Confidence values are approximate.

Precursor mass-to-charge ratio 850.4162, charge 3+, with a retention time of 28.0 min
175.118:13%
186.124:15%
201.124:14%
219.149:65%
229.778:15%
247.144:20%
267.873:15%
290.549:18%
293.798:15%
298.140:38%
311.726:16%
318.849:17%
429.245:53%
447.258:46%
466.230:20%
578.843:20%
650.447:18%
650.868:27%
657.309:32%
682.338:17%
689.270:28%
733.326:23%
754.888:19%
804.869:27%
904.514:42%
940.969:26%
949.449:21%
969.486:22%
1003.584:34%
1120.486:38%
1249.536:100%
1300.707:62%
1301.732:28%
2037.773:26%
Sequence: FVADYHMANAEPAEVSIEKN(+0.98)GKK - 75%
Observed mass: 2548.227 Da
Peak identities: 447.26 [y4+], 904.51 [y8+], 1003.58 [y9+ +V], 1300.71 [y12+ +PAE], 650.87 [y12++], 247.14 [b2+ +FV], 733.33 [b6+], 1120.49 [b10+], 1249.54 [b11+ +E], 429.25 [y4-H2O+], 219.15 [a2+], 186.12 [int GK], 201.12 [int SI], 298.14 [int AEP]

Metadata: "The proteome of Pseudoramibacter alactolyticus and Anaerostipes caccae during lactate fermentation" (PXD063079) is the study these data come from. Species in the dataset: Anaerostipes caccae and Pseudoramibacter alactolyticus. Conditions of this sample: material: cells; time: mid-exponential phase. The protein sample was treated with trypsin for digestion. The fragmentation method was HCD, and the measurements were made on Q Exactive.